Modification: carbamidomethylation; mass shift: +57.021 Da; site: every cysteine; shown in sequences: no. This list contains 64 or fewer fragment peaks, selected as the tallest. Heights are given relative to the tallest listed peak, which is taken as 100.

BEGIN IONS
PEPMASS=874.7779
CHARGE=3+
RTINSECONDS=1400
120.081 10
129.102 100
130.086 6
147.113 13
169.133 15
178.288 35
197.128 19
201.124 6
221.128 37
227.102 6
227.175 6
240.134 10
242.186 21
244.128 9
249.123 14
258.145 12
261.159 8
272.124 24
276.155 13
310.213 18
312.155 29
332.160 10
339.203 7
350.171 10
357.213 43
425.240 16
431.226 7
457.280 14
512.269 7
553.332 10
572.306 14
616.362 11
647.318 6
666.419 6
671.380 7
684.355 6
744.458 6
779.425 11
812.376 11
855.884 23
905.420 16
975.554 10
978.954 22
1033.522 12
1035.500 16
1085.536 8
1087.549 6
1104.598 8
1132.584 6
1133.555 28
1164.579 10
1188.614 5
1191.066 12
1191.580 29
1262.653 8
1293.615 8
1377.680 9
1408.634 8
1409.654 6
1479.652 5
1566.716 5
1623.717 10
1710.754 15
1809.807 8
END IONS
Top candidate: IKDPVLFVSGSADEMCEKNLLEK
P(correct): 0.99
Molecular formula: C114H188N28O38S2
Calculated monoisotopic mass: 2621.3081 Da
Error: +1.4 ppm
Share of listed intensity explained: 66%
Backbone bonds with an ion: 16 of 22
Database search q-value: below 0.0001
Species: Mus musculus
Neutral mass: 2621.312 Da
Peak identities: 120.081 is immonium F; 129.102 is y(1)-H2O; 130.086 is y(1)-NH3; 147.113 is y(1); 169.133 is int PV-CO; 197.128 is int PV; 227.175 is int LL; 242.186 is b(2); 244.128 is int KD; 258.145 is y(2)-H2O; 261.159 is int LF; 276.155 is y(2); 310.213 is int PVL; 312.155 is int DPV; 339.203 is b(3)-H2O; 357.213 is b(3); 425.240 is int DPVL; 457.280 is int PVLF; 553.332 is b(5); 616.362 is y(5); 647.318 is y(10)++; 666.419 is b(6); 744.458 is y(6); 812.376 is y(14)++; 855.884 is y(15)++; 905.420 is y(16)++; 978.954 is y(17)++; 1033.522 is y(8); 1035.500 is y(18)++; 1133.555 is y(20)++; 1164.579 is y(9); 1191.066 is y(21)++; 1293.615 is y(10); 1408.634 is y(11); 1566.716 is y(13); 1623.717 is y(14); 1710.754 is y(15); 1809.807 is y(16)

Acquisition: The biological material was derived from Mus musculus. Sample details: material: chromatoid body from testis; genotype: Smg6 germ-cell conditional knockout (Ngn3-Cre); extract: DDX4 immunoprecipitation (chromatoid body isolation). The enzyme used for digestion was trypsin. Precursors were fragmented using HCD; instrument: LTQ Orbitrap Elite.